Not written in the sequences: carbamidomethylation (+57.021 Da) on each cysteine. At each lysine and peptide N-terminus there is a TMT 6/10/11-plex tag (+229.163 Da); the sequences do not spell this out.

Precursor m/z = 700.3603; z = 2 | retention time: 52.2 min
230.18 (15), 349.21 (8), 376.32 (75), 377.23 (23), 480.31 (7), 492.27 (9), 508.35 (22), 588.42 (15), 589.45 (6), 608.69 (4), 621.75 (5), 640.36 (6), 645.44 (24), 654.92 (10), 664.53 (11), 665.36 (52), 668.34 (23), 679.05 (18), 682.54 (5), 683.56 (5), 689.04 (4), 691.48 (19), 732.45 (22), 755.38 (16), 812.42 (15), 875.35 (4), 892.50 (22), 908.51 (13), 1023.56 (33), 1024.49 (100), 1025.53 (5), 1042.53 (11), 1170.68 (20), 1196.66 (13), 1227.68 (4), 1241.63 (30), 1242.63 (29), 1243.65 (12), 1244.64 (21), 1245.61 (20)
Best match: FMCSGPDK, probability 99%
Monoisotopic mass: 1398.7041 Da; Precursor mass error: +1.4 ppm; Intensity explained: 56%; Backbone bonds with an ion: 6 of 7; From protein: Nonsense-mediated mRNA decay factor SMG8 (SMG8, Q8ND04); Location: 859-866; Protein's organism: Homo sapiens; Order not fixed by the main ion series: P6-D7
Explained peaks: 376.32: y1, 588.42: y3, 645.44: y4, 732.45: y5, 892.50: y6, 1023.56: y7, 508.35: b2, 668.34: b3, 755.38: b4, 812.42: b5, 1024.49: b7, 875.35: y6-NH3, 349.21: a1, 480.31: a2, 640.36: a3, 691.48: p-H2O++, 589.45: y3 13C, 1025.53: b7 13C

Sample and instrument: The material is from Homo sapiens. Recorded for this sample: run type: fraction series; strain: Jurkat; material: cells; health: T-cell acute lymphoblastic leukemia cell line; time: 4 hours; tmt channels: vehicle (DMSO) x3, ALV1 1 µM, ALV2 1 µM; fraction: 9. Digestion of the proteins employed trypsin. Peptides were fragmented with CID and the spectra were recorded on Orbitrap Fusion Lumos. Low-resolution MS/MS; allow 0.5 m/z on fragment masses.